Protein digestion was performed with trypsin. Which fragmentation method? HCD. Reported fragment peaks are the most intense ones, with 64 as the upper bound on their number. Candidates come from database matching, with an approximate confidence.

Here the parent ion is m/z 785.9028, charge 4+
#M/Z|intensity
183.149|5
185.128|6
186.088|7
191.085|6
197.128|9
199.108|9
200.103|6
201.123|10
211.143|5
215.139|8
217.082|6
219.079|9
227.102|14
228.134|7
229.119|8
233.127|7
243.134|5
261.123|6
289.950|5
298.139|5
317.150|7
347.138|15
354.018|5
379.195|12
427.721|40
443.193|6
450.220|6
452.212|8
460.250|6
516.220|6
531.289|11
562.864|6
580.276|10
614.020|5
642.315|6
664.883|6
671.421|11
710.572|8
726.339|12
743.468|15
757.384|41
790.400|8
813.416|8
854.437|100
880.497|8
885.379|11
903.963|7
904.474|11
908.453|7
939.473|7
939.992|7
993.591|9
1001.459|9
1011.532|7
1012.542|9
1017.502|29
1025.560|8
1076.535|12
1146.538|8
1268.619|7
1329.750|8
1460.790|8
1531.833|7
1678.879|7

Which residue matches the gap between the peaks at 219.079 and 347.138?
The residue mass of glutamine (Q) is 128.059, which matches the gap of 128.059.

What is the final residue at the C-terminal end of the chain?
The residue is lysine (K).

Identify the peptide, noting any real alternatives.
{"M[Oxidation]AQFDYLINRPLTVQAFVYPPEAGQQK": "very strong, 99%"}

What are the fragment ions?
internal PL-CO at 183.149 | internal GQ at 186.088 | a2 at 191.085 | internal LT-H2O at 197.128 | internal PE-CO at 199.108 | internal AQ at 200.103 | internal TV at 201.123 | internal PL at 211.143 | internal LT at 215.139 | b2 at 219.079 | internal PE at 227.102 | internal IN at 228.134 | internal YP-CO at 233.127 | internal YP at 261.123 | internal PEA at 298.139 | b3 at 347.138 | y7^2+ at 379.195 | y8^2+ at 427.721 | internal PPEAG at 452.212 | y4 at 460.250 | y5 at 531.289 | internal PPEAGQ at 580.276 | y6-H2O at 642.315 | y7 at 757.384 | b13^2+ at 790.400 | y8 at 854.437 | b7 at 885.379 | b15^2+ at 903.963 | b16^2+ at 939.473 | y9 at 1017.502 | b10 at 1268.619 | b14 at 1678.879

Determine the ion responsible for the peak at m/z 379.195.
Peak m/z 379.195 -> y7^2+: the last 7 residues (PEAGQQK), charge 2+.